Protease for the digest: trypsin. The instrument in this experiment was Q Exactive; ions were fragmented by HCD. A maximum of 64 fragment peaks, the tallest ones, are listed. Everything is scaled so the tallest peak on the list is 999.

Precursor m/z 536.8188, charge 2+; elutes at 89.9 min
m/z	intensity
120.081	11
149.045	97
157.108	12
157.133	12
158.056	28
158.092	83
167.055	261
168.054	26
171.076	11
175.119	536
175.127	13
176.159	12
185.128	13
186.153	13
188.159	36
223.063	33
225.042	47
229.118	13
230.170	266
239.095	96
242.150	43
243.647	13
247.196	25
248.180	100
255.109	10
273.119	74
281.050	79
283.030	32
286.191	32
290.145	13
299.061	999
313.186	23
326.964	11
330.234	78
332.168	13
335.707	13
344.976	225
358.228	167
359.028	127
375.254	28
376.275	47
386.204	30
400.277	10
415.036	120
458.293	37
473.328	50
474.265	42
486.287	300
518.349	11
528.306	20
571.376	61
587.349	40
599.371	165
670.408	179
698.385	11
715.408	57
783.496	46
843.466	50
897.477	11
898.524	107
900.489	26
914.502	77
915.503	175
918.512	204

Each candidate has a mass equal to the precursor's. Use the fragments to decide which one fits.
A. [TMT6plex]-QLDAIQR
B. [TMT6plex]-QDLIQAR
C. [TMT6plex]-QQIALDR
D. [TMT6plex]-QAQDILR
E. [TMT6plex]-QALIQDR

[TMT6plex]-QQIALDR, candidate C.

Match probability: 0.99
Matched peaks:
- 157.108: y1-H2O
- 158.092: y1-NH3
- 175.119: y1
- 230.170: whole tag
- 273.119: y2-NH3
- 290.145: y2
- 313.186: QIA internal
- 330.234: a1
- 358.228: b1
- 386.204: y3-NH3
- 458.293: a2
- 474.265: y4
- 486.287: b2
- 528.306: p-NH3²⁺
- 571.376: a3
- 587.349: y5
- 599.371: b3
- 670.408: b4
- 698.385: y6-NH3
- 715.408: y6
- 783.496: b5
- 898.524: b6